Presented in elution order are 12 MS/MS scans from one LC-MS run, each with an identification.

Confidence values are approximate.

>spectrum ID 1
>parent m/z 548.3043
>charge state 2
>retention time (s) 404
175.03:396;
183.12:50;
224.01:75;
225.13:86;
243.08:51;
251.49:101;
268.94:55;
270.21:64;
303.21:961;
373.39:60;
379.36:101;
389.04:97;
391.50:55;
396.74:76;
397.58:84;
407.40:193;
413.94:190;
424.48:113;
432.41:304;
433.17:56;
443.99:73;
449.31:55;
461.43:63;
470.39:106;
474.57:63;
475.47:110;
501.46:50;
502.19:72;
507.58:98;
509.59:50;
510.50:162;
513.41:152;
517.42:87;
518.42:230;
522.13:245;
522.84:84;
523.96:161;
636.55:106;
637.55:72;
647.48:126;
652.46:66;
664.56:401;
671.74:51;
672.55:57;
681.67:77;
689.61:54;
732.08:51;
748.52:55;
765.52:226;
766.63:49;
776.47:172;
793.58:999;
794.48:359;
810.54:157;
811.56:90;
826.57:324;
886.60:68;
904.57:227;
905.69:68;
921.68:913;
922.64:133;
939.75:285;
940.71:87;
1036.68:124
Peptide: RIHQEEKR
Probability correct: 0.99
Monoisotopic mass: 1094.5945 Da; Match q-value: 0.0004
Peak assignments:
- 175.03: y1
- 270.21: b2
- 303.21: y2
- 379.36: a3
- 397.58: b6 2+
- 407.40: b3
- 413.94: y6 2+
- 432.41: y3
- 470.39: y7 2+
- 517.42: b4-H2O
- 518.42: b4-NH3
- 636.55: a5
- 647.48: b5-NH3
- 664.56: b5
- 672.55: y5-NH3
- 689.61: y5
- 765.52: a6
- 776.47: b6-NH3
- 793.58: b6
- 794.48: b6 iso1
- 826.57: y6
- 904.57: b7-NH3
- 905.69: b7-NH3 iso1
- 921.68: b7
- 922.64: b7 iso1
- 939.75: y7
- 940.71: y7 iso1

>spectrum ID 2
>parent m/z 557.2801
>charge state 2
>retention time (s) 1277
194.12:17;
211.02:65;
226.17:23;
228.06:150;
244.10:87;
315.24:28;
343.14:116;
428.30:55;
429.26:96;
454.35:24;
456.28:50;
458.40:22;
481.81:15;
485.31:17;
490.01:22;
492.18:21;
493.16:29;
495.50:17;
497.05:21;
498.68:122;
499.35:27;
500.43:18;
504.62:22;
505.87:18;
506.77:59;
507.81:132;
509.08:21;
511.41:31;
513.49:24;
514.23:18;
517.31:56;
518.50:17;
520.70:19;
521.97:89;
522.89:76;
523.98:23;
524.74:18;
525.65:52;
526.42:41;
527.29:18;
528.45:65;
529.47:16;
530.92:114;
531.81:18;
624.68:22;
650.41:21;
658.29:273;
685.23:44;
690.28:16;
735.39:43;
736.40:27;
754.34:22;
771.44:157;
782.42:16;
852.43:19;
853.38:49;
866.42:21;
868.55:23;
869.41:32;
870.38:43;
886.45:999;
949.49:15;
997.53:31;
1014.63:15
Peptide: VQDINDNAPK
Probability correct: 0.99
Monoisotopic mass: 1112.5462 Da; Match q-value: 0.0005
Peak assignments:
- 211.02: b2-NH3
- 226.17: y2-H2O
- 228.06: b2
- 244.10: y2
- 343.14: b3
- 428.30: a4
- 429.26: y4
- 456.28: b4
- 498.68: y9-H2O 2+
- 507.81: y9 2+
- 658.29: y6
- 685.23: b6
- 754.34: y7-NH3
- 771.44: y7
- 853.38: b8-NH3
- 869.41: y8-NH3
- 870.38: b8
- 886.45: y8
- 997.53: y9-NH3

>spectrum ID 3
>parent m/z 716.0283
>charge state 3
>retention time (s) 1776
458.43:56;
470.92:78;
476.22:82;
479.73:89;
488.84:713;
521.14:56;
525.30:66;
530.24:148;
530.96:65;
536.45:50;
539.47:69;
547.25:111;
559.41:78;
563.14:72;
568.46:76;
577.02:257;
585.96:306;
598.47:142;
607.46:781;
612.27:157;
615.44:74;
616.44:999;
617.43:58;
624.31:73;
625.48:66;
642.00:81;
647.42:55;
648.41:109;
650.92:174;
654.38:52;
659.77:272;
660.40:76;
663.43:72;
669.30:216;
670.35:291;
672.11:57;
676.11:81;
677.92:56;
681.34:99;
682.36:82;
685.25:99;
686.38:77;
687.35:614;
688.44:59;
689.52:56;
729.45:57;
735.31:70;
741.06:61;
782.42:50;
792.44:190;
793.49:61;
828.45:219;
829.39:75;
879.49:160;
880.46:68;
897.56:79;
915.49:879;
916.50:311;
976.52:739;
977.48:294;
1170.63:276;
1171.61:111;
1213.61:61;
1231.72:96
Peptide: KSTGQLNVSPGTPSGSTATAER
Probability correct: 0.99
Monoisotopic mass: 2145.0662 Da; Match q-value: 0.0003
Peak assignments:
- 476.22: y4
- 488.84: y10 2+
- 530.24: y5-NH3 or y11-H2O 2+
- 539.47: y11 2+
- 547.25: y5
- 577.02: b12-H2O 2+
- 585.96: b12 2+
- 607.46: y13-H2O 2+
- 615.44: b6
- 616.44: y13 2+
- 648.41: y6
- 650.92: y14-H2O 2+
- 659.77: y14 2+
- 677.92: b14 2+
- 729.45: b7
- 735.31: y7
- 792.44: y8
- 793.49: y8 iso1
- 828.45: b8
- 829.39: b8 iso1
- 879.49: y9
- 880.46: y9 iso1
- 897.56: b9-H2O
- 915.49: b9 or y19 2+
- 976.52: y10
- 977.48: y10 iso1
- 1170.63: b12
- 1171.61: b12 iso1
- 1213.61: y13-H2O
- 1231.72: y13

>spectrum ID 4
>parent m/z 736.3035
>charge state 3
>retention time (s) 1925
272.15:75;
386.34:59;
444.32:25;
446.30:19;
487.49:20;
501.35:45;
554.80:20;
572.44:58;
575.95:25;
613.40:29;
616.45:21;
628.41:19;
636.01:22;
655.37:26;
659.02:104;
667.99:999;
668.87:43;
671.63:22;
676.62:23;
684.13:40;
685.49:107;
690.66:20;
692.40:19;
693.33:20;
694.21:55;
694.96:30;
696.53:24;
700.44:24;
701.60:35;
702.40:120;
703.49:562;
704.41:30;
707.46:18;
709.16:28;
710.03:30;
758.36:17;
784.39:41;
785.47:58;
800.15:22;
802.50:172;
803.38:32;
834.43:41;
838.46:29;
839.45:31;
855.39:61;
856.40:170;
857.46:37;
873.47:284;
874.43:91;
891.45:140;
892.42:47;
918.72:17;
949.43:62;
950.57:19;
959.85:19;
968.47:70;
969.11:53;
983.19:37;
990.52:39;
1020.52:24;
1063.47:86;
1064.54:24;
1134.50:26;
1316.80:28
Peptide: NQEDSEVAPSC(cam)VGDM(ox)ADNPR
Probability correct: 0.99
Monoisotopic mass: 2205.8903 Da; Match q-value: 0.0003
Peak assignments:
- 386.34: y3
- 501.35: y4
- 572.44: y5
- 575.95: y10 2+
- 659.02: b12 2+ or y12-H2O 2+
- 667.99: y12 2+
- 685.49: b6-H2O
- 702.40: y6-NH3
- 703.49: y13 2+
- 784.39: b7-H2O
- 785.47: b7-NH3
- 802.50: b7
- 803.38: b7 iso1
- 834.43: y7
- 855.39: b8-H2O
- 856.40: b8-NH3
- 857.46: b8-NH3 iso1
- 873.47: b8
- 891.45: y8
- 892.42: y8 iso1
- 968.47: b18 2+
- 983.19: y18 2+
- 990.52: y9

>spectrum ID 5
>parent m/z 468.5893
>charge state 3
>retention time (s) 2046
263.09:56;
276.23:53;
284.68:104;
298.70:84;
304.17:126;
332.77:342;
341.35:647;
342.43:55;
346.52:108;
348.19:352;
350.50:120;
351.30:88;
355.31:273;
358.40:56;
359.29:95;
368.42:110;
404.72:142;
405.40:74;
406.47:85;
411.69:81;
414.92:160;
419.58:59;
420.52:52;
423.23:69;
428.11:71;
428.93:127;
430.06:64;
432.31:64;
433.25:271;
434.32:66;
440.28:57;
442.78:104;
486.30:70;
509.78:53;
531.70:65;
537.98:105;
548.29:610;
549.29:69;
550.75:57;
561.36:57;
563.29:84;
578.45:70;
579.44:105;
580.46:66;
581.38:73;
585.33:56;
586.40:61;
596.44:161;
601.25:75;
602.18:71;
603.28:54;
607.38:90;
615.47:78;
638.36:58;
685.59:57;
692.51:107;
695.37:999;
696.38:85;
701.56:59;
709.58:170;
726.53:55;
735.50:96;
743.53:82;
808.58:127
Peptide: KKEPLIFDEER
Probability correct: 0.99
Monoisotopic mass: 1402.7456 Da; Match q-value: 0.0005
Peak assignments:
- 298.70: b5 2+
- 304.17: y2
- 346.52: b6-H2O 2+
- 348.19: y5 2+
- 355.31: b6 2+
- 358.40: a3
- 404.72: y6 2+
- 428.93: b7 2+
- 433.25: y3
- 434.32: y3 iso1
- 486.30: b8 2+
- 509.78: y8 2+
- 548.29: y4
- 549.29: y4 iso1
- 578.45: b5-H2O
- 596.44: b5
- 615.47: b10 2+
- 638.36: y10 2+
- 695.37: y5
- 696.38: y5 iso1
- 709.58: b6
- 808.58: y6

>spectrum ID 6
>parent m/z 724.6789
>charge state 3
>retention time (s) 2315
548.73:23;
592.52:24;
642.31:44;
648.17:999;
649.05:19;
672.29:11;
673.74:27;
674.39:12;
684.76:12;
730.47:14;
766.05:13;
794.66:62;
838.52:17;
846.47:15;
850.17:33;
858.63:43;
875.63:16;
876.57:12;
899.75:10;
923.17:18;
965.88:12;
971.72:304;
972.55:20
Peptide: TEPEQGALYSPEQTSLHER
Probability correct: 0.99
Monoisotopic mass: 2171.0131 Da; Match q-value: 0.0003
Peak assignments:
- 548.73: y9 2+
- 592.52: y10 2+
- 642.31: b6
- 648.17: y17 3+
- 673.74: y11 2+
- 794.66: y14 2+
- 858.63: y15 2+
- 971.72: y17 2+

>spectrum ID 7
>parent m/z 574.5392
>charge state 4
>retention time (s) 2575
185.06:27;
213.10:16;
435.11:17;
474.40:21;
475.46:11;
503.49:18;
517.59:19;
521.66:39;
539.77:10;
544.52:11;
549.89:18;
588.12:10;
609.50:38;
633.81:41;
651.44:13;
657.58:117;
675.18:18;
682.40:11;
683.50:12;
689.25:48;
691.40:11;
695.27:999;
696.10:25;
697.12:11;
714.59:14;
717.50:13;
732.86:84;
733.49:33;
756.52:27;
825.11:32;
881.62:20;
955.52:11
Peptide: VILAHIHYMPDHWQGNAHR
Probability correct: 0.99
Monoisotopic mass: 2294.1280 Da; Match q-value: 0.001
Peak assignments:
- 185.06: a2
- 474.40: b8 2+
- 609.50: y10 2+
- 633.81: y15 3+
- 657.58: y16 3+
- 695.27: y17 3+
- 732.86: y18 3+
- 825.11: y13 2+
- 881.62: y14 2+

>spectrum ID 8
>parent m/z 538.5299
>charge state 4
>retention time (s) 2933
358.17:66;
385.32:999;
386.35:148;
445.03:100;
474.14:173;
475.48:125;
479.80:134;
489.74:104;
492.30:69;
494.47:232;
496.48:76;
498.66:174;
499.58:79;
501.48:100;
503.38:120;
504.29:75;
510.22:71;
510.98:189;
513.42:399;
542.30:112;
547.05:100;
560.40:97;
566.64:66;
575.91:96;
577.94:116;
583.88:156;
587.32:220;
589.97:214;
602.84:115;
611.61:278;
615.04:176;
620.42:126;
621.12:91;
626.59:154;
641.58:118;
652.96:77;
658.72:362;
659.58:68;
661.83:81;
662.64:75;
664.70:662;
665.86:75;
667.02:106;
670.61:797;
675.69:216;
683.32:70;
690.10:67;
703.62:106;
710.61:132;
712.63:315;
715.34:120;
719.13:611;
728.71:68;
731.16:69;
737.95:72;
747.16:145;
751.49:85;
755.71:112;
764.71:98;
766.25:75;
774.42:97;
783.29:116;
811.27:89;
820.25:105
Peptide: AAMEALQSQALHATSQQPLR
Probability correct: 0.99
Monoisotopic mass: 2150.0902 Da; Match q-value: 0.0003
Peak assignments:
- 385.32: y3
- 386.35: y3 iso1
- 474.14: b5
- 492.30: b10-H2O 2+
- 501.48: b10 2+
- 513.42: y4
- 575.91: y10 2+
- 587.32: b6
- 611.61: y11 2+
- 626.59: b12 2+
- 641.58: y5
- 661.83: b13 2+
- 670.61: y18 3+
- 675.69: y12 2+
- 712.63: b14 2+
- 715.34: b7
- 719.13: y13 2+
- 783.29: y14 2+
- 820.25: b16 2+

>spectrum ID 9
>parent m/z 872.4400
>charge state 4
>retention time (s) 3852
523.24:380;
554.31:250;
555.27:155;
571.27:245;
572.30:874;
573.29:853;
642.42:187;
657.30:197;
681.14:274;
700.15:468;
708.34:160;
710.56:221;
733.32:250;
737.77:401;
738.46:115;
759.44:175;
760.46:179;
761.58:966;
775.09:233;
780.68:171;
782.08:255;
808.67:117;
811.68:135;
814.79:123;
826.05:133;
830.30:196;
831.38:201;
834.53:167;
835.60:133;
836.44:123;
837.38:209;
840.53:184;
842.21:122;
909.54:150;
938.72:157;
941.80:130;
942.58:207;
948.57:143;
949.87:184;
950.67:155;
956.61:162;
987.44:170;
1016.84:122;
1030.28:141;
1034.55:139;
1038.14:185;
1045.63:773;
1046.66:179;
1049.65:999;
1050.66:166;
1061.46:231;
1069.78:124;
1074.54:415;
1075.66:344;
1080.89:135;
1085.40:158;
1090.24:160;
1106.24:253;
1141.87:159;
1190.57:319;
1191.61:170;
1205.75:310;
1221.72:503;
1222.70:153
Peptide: GASAAGPGPAPRPPPC(cam)AFPAAAAGLAC(cam)PPDYSLVVR
Probability correct: 0.90
Monoisotopic mass: 3485.7336 Da; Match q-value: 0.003
Peak assignments:
- 834.53: b11
- 948.57: y8
- 1045.63: y9
- 1046.66: y9 iso1
- 1049.65: b24 2+
- 1106.24: b25 2+
- 1141.87: b26 2+
- 1205.75: y10
- 1221.72: b27 2+

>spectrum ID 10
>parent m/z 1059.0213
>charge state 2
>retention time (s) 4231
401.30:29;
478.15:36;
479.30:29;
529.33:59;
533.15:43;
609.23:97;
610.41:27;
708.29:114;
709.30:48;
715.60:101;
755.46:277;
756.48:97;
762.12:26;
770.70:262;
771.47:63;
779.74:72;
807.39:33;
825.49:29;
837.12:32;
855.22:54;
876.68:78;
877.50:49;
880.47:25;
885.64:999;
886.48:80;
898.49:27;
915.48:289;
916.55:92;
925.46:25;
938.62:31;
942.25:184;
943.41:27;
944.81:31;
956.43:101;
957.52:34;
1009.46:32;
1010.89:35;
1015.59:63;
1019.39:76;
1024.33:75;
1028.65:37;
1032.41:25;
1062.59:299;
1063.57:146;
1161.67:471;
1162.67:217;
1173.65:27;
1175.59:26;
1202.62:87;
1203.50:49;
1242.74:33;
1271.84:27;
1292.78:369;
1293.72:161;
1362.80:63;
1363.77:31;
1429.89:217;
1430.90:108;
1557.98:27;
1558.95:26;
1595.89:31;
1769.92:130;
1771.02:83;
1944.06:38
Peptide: SFIPDQHMVFC(cam)PEQLLR
Probability correct: 0.99
Monoisotopic mass: 2116.0234 Da; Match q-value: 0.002
Peak assignments:
- 401.30: y3
- 529.33: y4
- 715.60: y11 2+
- 755.46: y6
- 756.48: y6 iso1
- 770.70: y12-H2O 2+
- 807.39: b7-H2O
- 825.49: b7
- 837.12: y13 2+
- 885.64: y14 2+
- 898.49: y7-NH3
- 915.48: y7
- 916.55: y7 iso1
- 942.25: y15 2+
- 956.43: b8
- 957.52: b8 iso1
- 1015.59: y16 2+
- 1062.59: y8
- 1063.57: y8 iso1
- 1161.67: y9
- 1162.67: y9 iso1
- 1202.62: b10
- 1203.50: b10 iso1
- 1292.78: y10
- 1293.72: y10 iso1
- 1429.89: y11
- 1430.90: y11 iso1
- 1769.92: y14
- 1771.02: y14 iso1

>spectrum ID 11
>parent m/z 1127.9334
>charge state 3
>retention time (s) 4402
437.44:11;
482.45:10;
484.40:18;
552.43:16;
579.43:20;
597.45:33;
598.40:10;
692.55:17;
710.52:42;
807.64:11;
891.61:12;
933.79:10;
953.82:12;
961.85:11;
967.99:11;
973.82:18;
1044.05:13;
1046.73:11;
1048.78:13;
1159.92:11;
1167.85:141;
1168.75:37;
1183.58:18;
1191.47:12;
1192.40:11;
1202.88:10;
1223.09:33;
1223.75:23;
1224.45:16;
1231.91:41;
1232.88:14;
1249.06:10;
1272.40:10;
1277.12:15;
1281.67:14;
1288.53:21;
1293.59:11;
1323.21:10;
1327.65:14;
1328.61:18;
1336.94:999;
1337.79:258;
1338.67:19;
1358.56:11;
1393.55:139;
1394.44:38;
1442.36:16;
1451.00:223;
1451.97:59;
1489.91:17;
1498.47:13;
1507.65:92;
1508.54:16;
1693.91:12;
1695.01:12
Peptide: IAALLDLPIQPTTEVLGFGLC(cam)STSSQHLPFR
Probability correct: 0.90
Monoisotopic mass: 3380.7802 Da; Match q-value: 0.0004
Peak assignments:
- 597.45: b6
- 598.40: b6 iso1
- 710.52: b7
- 1167.85: y21 2+
- 1231.91: y22 2+
- 1288.53: y23 2+
- 1336.94: y24 2+
- 1393.55: y25 2+
- 1451.00: y26 2+
- 1507.65: y27 2+

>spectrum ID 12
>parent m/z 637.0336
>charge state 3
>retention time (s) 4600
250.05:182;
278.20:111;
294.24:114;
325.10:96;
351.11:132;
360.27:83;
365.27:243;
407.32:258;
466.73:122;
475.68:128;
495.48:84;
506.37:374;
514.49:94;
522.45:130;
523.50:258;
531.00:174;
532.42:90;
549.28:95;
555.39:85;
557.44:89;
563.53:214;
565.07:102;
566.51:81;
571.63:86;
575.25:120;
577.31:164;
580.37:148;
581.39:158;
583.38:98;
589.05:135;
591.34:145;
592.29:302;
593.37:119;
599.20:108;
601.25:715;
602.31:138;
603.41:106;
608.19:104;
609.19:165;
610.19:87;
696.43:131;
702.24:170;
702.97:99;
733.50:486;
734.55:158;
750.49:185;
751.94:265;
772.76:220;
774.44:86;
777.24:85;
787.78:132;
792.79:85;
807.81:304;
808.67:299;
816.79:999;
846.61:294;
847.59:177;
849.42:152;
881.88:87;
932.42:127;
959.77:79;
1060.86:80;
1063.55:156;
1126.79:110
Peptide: NYPFDIVTLLNLVLFK
Probability correct: 0.99
Monoisotopic mass: 1908.0761 Da; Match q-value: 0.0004
Peak assignments:
- 250.05: a2
- 278.20: b2
- 294.24: y2
- 407.32: y3
- 475.68: b8 2+
- 506.37: y4
- 523.50: b9-H2O 2+
- 531.00: y9 2+
- 532.42: b9 2+
- 589.05: b10 2+
- 733.50: y6
- 734.55: y6 iso1
- 750.49: b6
- 751.94: b13 2+
- 816.79: y14 2+
- 846.61: y7
- 847.59: y7 iso1
- 849.42: b7
- 959.77: y8
- 1060.86: y9
- 1063.55: b9

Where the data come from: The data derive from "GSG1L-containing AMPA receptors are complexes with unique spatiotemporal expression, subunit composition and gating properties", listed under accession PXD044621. The biological source of the sample is Rattus norvegicus. Sample details: material: brain membranes; extract: affinity purified protein complexes, in-gel tryptic digest. Proteolysis was carried out with trypsin. Acquisition was done on LTQ Orbitrap Elite. Expect fragment mass errors of up to 0.5 m/z.